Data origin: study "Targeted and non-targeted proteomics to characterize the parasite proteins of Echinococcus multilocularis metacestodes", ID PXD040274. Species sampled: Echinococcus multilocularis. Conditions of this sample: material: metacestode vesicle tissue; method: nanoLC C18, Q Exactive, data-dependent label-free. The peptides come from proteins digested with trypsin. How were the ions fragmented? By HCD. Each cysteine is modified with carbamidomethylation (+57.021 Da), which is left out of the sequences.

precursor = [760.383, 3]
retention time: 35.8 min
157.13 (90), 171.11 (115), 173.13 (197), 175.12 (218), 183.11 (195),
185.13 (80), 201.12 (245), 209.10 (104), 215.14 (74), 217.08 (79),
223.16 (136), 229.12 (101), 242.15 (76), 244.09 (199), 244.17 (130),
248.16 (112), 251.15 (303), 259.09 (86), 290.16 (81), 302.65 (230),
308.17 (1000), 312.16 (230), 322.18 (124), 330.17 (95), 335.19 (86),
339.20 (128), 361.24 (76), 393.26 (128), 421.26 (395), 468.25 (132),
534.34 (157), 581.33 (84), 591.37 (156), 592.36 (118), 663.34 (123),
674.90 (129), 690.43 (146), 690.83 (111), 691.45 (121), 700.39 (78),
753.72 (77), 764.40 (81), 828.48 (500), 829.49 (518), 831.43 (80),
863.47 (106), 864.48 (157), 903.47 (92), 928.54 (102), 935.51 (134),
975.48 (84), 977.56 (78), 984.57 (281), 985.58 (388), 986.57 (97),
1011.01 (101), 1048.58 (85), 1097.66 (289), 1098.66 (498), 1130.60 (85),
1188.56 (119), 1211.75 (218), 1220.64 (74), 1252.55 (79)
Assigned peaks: 173.13 = a2, 175.12 = y1, 183.11 = b2-H2O, 201.12 = b2, 312.16 = b3-H2O, 330.17 = b3, 663.34 = y5, 690.83 = y11(2+), 764.40 = y6, 831.43 = y7-CH4SO, 975.48 = y16(2+), 1188.56 = y10-CH4SO, 1252.55 = y10
Proposed peptide: LSEVEELVKNDQMTM[Oxidation]EVIR, probability 90%
Mods: oxidation on M15 | Elemental formula: C95H163N25O35S2 | Share of listed intensity explained: 17% | Backbone bonds with an ion: 7 of 18 | Organism: Echinococcus multilocularis | Neutral mass: 2278.127 Da | Stretches of unproven order: L1-S2, V4-V8, N10-M13, M15-I18